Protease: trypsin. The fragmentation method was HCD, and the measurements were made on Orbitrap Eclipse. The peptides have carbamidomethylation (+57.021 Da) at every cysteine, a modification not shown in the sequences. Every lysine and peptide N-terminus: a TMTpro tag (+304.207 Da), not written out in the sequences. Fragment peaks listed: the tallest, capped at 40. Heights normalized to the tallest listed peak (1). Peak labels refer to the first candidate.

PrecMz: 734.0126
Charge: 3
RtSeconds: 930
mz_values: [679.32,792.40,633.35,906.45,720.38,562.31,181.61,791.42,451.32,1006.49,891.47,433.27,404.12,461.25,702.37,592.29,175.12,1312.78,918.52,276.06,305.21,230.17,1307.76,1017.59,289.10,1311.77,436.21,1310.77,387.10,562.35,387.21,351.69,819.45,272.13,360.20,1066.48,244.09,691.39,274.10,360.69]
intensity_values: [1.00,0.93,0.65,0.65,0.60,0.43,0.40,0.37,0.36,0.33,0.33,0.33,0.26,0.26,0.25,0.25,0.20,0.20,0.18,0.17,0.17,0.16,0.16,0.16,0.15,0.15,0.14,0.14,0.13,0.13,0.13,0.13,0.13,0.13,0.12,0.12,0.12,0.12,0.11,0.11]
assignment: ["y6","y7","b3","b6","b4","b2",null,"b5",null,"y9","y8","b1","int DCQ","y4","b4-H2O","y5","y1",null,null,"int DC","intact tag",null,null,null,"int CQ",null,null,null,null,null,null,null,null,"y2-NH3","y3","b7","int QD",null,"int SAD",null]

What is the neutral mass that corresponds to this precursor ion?
2199.016 Da. Working: subtract the proton mass 1.00728 from the m/z, then multiply by 3.

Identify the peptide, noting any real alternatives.
QEASADCQDVISMTANR
Estimated probability: 0.99
Likely also present: SAVEQVVK (2+), giving y1 451.32, b3 562.35, b4 691.39, b5 819.45, b6 918.52, b7 1017.59